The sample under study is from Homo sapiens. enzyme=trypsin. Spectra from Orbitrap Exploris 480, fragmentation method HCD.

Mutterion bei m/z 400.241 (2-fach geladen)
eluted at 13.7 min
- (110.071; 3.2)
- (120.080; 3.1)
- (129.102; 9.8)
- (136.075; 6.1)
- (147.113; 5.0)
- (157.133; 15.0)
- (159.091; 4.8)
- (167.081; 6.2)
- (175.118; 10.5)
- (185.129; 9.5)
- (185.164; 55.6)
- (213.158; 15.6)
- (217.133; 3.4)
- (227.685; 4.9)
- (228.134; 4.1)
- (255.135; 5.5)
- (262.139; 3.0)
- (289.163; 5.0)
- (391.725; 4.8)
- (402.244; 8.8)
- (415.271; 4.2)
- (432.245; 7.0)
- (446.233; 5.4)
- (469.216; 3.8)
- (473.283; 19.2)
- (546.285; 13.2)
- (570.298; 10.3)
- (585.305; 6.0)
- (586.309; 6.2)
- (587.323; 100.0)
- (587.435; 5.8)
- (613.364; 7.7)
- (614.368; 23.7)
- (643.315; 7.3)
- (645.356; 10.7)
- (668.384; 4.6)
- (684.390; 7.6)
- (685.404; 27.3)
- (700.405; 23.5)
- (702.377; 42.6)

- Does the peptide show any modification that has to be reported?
  No reportable modification.

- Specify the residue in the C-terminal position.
  Arginine, symbol R.

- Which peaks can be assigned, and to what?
  175.118 = y1; 289.163 = y2; 402.244 = y3; 473.283 = y4; 587.323 = y5; 700.405 = y6; 213.158 = b2; 570.298 = y5-NH3; 185.164 = a2; 391.725 = precursor-NH3 2+; 157.133 = int(AI-CO); 185.129 = int(AI); 228.134 = int(LN)

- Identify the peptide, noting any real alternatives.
  VLNAINR
Est. probability: 0.99
Probably mixed in: VGVNGLDK (2+, m/z 401.22): 147.113 = y1; 262.139 = y2; 432.245 = y4; 546.285 = y5; 645.356 = y6; 702.377 = y7